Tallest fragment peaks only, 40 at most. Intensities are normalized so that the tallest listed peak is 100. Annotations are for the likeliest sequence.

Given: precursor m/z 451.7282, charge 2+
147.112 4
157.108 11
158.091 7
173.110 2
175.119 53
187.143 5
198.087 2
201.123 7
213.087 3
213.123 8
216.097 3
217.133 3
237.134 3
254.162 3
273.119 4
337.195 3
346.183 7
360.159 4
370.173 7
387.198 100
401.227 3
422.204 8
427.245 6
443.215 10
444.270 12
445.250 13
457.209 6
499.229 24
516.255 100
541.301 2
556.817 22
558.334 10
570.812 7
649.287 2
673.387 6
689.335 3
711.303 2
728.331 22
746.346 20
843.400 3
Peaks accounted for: y3 at 387.20, b4 at 516.26, y1 at 175.12, b4-NH3 at 499.23, b6 at 728.33, y6 at 746.35, y1-H2O at 157.11, parent-NH3 2+ at 443.22, y1-NH3 at 158.09, y3-NH3 at 370.17, internal-PFDP at 457.21, y2-NH3 at 273.12, b2-NH3 at 237.13, internal-DP at 213.09, b3 at 401.23, b2 at 254.16, b6-NH3 at 711.30, y5 at 649.29
Best match: RPFDPDR [confident]
Modified residues: none; Monoisotopic mass: 901.4406 Da; Measured neutral mass: 901.442 Da

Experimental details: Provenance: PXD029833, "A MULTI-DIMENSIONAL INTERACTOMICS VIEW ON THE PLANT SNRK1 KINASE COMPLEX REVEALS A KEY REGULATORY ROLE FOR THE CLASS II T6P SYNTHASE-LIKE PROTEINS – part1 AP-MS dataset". Material from Arabidopsis thaliana was analysed. The study maps the protein interaction landscape of the plant SnRK1 kinase complex in Arabidopsis. This part holds affinity purification–mass spectrometry runs of GSrhino-tagged SnRK1 subunits and interactors, expressed in cell cultures or seedlings, with some experiments using DSP cross-linking or digitonin. The digesting enzyme was trypsin.